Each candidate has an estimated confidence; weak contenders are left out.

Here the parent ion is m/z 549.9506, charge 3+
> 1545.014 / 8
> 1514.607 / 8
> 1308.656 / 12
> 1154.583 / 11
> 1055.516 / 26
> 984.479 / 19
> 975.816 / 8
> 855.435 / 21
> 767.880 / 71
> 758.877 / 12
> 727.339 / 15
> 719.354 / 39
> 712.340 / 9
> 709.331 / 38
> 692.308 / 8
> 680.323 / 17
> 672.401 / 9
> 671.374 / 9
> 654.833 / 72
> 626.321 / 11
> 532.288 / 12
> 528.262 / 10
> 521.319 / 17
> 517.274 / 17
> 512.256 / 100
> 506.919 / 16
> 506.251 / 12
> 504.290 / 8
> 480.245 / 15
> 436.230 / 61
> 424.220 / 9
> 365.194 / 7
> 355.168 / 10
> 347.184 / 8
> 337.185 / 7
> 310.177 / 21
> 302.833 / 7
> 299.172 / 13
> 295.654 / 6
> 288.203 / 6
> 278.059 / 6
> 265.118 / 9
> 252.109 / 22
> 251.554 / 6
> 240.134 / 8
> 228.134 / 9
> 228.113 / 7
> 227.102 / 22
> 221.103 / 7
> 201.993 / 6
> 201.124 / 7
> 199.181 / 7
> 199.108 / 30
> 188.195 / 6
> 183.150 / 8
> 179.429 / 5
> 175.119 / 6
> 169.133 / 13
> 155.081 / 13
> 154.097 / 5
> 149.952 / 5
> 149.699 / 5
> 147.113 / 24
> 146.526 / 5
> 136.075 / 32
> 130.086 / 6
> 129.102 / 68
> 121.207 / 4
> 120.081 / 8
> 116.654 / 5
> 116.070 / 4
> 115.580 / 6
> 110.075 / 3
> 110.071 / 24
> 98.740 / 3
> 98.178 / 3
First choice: IPEGPVAEKW[Oxidation]TNYK - likely
Marked peaks: y1-18 (129.102); y1-17 (130.086); immonium Y (136.075); y1 (147.113); a2 (183.150); y2 (310.177); y5-18(2+) (355.168); y3 (424.220); int PEGPV (480.245); y13(3+) (512.256); y8(2+) (528.262); y10(2+) (626.321); y11(2+) (654.833); y5-18 (709.331); y12(2+) (719.354); y5 (727.339); y13-18(2+) (758.877); y13(2+) (767.880); y6 (855.435); y7 (984.479); y8 (1055.516); y9 (1154.583); y11 (1308.656)

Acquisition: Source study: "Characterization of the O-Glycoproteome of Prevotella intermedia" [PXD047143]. The sample is from Prevotella intermedia ATCC 25611 = DSM 20706. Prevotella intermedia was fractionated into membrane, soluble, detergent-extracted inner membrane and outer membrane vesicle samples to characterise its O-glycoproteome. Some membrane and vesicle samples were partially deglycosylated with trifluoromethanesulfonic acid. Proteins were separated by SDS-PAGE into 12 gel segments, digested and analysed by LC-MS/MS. Sample details: strain: ATCC 25611. Digestion: trypsin. The measurements were made on Orbitrap Fusion Lumos.